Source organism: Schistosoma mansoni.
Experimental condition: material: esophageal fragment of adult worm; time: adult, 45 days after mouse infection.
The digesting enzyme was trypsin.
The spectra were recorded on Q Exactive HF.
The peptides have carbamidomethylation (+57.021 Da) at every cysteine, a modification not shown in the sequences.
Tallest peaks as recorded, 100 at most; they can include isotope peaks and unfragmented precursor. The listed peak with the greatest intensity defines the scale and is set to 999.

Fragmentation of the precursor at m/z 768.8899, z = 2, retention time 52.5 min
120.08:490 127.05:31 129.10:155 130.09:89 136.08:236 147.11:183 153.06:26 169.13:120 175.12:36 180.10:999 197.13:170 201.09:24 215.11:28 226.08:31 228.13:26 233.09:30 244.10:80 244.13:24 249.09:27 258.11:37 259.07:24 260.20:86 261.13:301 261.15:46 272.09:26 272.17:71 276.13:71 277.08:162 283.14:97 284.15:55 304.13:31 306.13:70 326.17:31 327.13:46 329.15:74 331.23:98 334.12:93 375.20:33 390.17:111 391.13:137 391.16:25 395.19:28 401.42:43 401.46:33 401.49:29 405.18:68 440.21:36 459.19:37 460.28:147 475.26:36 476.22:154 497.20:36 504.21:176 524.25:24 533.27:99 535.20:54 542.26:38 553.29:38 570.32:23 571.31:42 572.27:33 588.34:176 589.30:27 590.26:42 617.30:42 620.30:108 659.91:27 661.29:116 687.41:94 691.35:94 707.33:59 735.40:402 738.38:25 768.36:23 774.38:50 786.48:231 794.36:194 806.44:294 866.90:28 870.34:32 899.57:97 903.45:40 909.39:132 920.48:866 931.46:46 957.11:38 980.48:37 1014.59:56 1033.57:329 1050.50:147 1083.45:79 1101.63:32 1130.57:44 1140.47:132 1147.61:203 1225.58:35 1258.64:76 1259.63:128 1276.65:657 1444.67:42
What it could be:
  IM[+15.9949]ENINAFQEAIK (0.99)
Calculated mass: 1535.7654 Da; Precursor error: -0.1 ppm; Bonds covered: 11 of 12
Interpreted peaks: 920.48: y8, 1276.65: y11, 120.08: imm. F, 735.40: y6, 1033.57: y9, 261.13: b2, 806.44: y7, 1147.61: y10, 147.11: y1, 588.34: y5, 504.21: b4, 197.13: b2-CH4SO, 277.08: M[+15.9949]E internal, 129.10: y1-H2O, 476.22: a4, 460.28: y4, 391.13: M[+15.9949]EN internal, 1259.63: y11-NH3, 390.17: b3, 331.23: y3, 130.09: y1-NH3, 260.20: y2, 1258.64: y11-H2O, 329.15: QEA internal, 276.13: FQ internal, 405.18: FQE internal, 571.31: y5-NH3, 617.30: b5, 903.45: y8-NH3, 553.29: b5-CH4SO, 258.11: QE internal, 440.21: b4-CH4SO, 326.17: b3-CH4SO, 589.30: a5, 249.09: M[+15.9949]E-CO internal, 228.13: NI internal, 738.38: b7-CH4SO, 201.09: EA internal, 259.07: M[+15.9949]E-H2O internal, 570.32: y5-H2O
Likely co-fragmented peptide: M[+15.9949]WNSFTSM[+15.9949]FGSSDSSSGTNNK, 3+, precursor 768.64. Ions: 261.15: y2, 334.12: b2, 375.20: y3, 533.27: y5, 535.20: b4, 620.30: y6, 707.33: y7, 794.36: y8, 870.34: b7, 909.39: y9, 1083.45: y11, 1140.47: y12